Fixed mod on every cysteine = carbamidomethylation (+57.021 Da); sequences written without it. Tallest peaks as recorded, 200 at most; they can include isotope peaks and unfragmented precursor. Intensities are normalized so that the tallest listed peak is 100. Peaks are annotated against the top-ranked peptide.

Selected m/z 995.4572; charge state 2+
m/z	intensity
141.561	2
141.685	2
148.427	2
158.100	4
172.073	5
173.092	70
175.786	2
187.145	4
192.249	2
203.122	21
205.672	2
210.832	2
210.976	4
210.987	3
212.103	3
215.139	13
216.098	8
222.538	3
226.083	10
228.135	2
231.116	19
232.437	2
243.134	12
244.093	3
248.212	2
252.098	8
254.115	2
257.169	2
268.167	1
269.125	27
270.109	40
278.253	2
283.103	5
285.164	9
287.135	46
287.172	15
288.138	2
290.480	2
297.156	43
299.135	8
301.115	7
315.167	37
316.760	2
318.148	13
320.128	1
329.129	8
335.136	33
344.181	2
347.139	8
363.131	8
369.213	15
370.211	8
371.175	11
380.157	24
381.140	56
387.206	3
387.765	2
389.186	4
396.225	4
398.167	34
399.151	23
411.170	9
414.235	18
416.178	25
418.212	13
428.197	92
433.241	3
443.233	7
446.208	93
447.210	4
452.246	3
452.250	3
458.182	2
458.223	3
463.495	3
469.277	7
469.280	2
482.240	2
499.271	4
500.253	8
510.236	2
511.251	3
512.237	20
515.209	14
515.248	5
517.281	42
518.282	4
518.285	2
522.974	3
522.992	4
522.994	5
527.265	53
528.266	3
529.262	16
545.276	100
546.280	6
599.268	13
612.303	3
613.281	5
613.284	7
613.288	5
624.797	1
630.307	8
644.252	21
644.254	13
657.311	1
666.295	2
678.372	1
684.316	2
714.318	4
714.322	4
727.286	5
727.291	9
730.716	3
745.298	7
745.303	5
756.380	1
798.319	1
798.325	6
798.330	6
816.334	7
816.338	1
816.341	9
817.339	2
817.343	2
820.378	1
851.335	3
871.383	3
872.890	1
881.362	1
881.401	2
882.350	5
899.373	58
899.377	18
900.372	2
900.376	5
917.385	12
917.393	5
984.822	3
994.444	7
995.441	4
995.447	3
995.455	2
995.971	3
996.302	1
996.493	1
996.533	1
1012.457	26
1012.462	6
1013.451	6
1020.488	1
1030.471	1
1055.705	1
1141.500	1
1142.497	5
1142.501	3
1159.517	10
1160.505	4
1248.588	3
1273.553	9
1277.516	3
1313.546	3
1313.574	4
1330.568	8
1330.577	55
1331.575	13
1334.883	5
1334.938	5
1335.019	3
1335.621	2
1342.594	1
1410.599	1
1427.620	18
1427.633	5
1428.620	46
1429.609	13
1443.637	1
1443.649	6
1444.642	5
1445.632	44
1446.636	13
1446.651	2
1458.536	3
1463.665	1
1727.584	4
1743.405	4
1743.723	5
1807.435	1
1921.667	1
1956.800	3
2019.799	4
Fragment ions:
y2 173.092
y3 287.135
y4 416.178
y5 529.262
y6 630.307
y14 1445.632
b2 231.116
b3 318.148
b4 389.186
b5 446.208
b6 545.276
y3-H2O 269.125
y3-NH3 270.109
y4-H2O 398.167
y4-NH3 399.151
y5-H2O 511.251
y5-NH3 512.237
y6-H2O 612.303
y6-NH3 613.284
y7-NH3 684.316
y13-H2O 1330.577
y14-H2O 1427.633
y14-NH3 1428.620
b4-H2O 371.175
b5-H2O 428.197
b6-H2O 527.265
b14-H2O 1342.594
b15-H2O 1443.649
a2 203.122
a5 418.212
a6 517.281
precursor²⁺ 995.455
int. NG 172.073
int. TI-CO 187.145
int. PN 212.103
int. TI 215.139
int. SAG 216.098
int. EN-H2O 226.083
int. AGV 228.135
int. IE 243.134
int. EN 244.093
int. ENG-H2O 283.103
int. PNS 299.135
int. ENG 301.115
int. VSAG 315.167
int. TIE 344.181
int. TIEN 458.223
int. PNSSE 515.209
int. PNSSEE 644.252
y3 13C 288.138
b5 13C 447.210
a6 13C 518.282
a6 13C 518.285
b6-H2O 13C 528.266
b6 13C 546.280
y13-H2O 13C 1331.575
b15-H2O 13C 1444.642
y14 13C 1446.636
Rank 1: MVSAGVPNSSEETATIENGP [0.99]
PTMs: none
Monoisotopic mass: 1988.8997 Da
Precursor mass error: +0.1 ppm
Share of listed intensity explained: 59%
Precursor neutral mass: 1988.900 Da

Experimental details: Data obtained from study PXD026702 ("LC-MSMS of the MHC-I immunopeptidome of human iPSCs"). Taxon: Homo sapiens. These peptides were analyzed without prior protease digestion. MS/MS acquired on Q Exactive HF.